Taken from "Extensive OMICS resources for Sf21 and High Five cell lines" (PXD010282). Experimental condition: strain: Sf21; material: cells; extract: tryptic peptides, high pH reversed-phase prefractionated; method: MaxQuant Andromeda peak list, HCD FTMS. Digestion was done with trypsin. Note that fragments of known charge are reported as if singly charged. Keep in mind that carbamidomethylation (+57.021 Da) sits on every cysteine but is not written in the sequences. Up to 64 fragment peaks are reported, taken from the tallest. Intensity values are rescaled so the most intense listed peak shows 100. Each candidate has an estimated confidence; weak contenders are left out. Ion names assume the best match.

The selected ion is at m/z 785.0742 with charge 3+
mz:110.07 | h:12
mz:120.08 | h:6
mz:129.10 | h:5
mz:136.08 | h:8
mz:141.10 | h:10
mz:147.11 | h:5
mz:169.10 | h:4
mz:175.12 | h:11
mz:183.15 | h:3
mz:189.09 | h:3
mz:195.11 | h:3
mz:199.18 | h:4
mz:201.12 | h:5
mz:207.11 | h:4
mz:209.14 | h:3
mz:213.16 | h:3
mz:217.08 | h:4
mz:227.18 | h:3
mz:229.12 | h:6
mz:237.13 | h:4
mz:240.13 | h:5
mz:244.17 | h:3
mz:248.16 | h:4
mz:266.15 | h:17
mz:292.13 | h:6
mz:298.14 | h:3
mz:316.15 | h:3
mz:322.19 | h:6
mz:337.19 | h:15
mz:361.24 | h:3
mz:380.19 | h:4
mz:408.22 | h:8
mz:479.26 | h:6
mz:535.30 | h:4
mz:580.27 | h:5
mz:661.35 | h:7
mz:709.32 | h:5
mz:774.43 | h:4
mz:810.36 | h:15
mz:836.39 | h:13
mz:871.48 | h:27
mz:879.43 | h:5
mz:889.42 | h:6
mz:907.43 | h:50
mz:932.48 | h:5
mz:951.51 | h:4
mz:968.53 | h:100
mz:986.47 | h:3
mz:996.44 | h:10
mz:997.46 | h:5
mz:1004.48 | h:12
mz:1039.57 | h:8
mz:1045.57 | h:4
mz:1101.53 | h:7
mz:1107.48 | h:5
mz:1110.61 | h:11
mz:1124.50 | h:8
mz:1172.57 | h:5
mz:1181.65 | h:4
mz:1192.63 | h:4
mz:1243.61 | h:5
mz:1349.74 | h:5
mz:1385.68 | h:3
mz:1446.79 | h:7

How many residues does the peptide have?
It contains 25 residues.

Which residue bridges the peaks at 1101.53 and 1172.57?
For a gap of 71.04, the match is alanine (A), with residue mass 71.04.

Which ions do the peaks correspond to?
968.53 y9, 907.43 b10, 871.48 y8, 266.15 int APP, 337.19 int APPA, 836.39 b9, 110.07 Imm-H, 1004.48 b11, 175.12 y1, 1110.61 y11, 141.10 int AP-CO, 1039.57 y10, 408.22 int PPAAA, 1446.79 y15, 661.35 y6, 1101.53 b12, 889.42 b10-H2O, 479.26 int PPAAAA, 1349.74 y14, 1172.57 b13, 1243.61 b14, 240.13 int PAA, 879.43 a10, 951.51 y9-NH3, 535.30 b6, 774.43 y7, 169.10 int AP, 237.13 b2, 1181.65 y12, 1385.68 b16, 195.11 int PP, 209.14 a2, 213.16 int VL, 986.47 b11-H2O

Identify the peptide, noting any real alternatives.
{"HVLGGAGEDAPPAAAAPPLACAALR": "near certain, 99%"}

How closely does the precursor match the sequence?
Compared with the calculated m/z (785.0742), the error amounts to 0.0 ppm.

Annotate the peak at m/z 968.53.
Peak m/z 968.53 -> y9: the last 9 residues (PPLACAALR), charge 1+.

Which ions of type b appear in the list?
b2, b6, b9, b10, b11, b12, b13, b14 and b16.

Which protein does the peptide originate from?
Mitoferrin isoform X1 (LOC118270814, A0A9R0D6W0, Spodoptera frugiperda), residues 282 to 306 (shared; other genes: 2).